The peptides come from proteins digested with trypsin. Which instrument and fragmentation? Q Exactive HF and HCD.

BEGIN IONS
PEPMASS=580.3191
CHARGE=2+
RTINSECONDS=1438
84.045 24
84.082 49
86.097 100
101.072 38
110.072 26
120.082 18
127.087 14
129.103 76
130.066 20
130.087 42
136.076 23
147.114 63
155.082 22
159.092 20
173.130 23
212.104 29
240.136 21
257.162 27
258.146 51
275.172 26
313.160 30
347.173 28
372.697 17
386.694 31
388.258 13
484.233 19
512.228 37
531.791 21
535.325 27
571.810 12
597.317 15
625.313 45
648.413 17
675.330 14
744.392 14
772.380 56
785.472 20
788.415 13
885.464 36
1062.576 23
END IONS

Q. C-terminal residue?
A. K, that is, lysine.

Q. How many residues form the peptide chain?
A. A total of 10 residues.

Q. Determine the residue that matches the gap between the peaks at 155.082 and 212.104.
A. Difference 57.022, in line with glycine (G) (residue mass 57.021).

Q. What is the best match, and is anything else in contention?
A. PGGYHLFIQK
Confidence: 0.99

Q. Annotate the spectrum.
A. 84.05 Imm-Q-NH3; 84.08 Imm-K-NH3; 86.10 Imm-L/I; 101.07 Imm-Q; 110.07 Imm-H; 120.08 Imm-F; 127.09 a2+; 129.10 y1-H2O+; 130.09 y1-NH3+; 136.08 Imm-Y; 147.11 y1+; 155.08 b2+; 212.10 b3+; 257.16 y2-H2O+; 258.15 y2-NH3+; 275.17 y2+; 313.16 b6++; 386.69 b7++; 388.26 y3+; 484.23 a5+; 512.23 b5+; 531.79 y9++; 535.33 y4+; 571.81 precursor-NH3++; 597.32 a6+; 625.31 b6+; 648.41 y5+; 744.39 a7+; 772.38 b7+; 785.47 y6+; 885.46 b8+; 1062.58 y9+

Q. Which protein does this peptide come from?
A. Guanylate binding protein 1 (GBP1, F7D8W6), residues 428 to 437.

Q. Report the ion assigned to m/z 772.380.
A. m/z 772.380 is identified as b7+, representing the first 7 residues (PGGYHLF), charge 1+.